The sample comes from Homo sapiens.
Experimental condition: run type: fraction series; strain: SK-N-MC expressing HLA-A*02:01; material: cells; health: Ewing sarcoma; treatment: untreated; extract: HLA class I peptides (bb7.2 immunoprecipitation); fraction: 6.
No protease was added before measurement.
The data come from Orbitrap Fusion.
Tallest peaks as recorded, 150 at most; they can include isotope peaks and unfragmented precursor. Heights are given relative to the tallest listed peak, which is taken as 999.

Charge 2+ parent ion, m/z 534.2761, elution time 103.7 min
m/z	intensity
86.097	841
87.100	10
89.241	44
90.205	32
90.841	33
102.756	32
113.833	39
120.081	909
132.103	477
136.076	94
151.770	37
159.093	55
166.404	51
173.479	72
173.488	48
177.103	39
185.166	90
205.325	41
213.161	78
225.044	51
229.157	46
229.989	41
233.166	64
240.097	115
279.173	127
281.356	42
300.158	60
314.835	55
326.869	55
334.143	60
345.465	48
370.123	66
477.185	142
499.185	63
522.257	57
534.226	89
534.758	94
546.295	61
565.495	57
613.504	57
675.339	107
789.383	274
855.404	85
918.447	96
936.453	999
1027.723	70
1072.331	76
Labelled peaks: y1 at 132.103 | y2 at 279.173 | y5 at 522.257 | b2 at 213.161 | b5 at 546.295 | b6 at 675.339 | b8 at 789.383 | b9 at 936.453 | b9-H2O at 918.447 | a2 at 185.166 | int(LAD) at 300.158 | int(ADF) at 334.143 | immonium L/I at 86.097 | immonium F at 120.081 | immonium L/I isotope at 87.100
Putative peptide: VLADFEGGFL, 98%
Modified residues: none
Formula: C51H74N10O15
Monoisotopic mass: 1066.5335 Da
Precursor error: +3.9 ppm
Intensity explained: 69%
Cleavages seen: 5 of 9
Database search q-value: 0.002
Species: Homo sapiens
Residues whose order the peaks leave open: V1-L2, A3-F5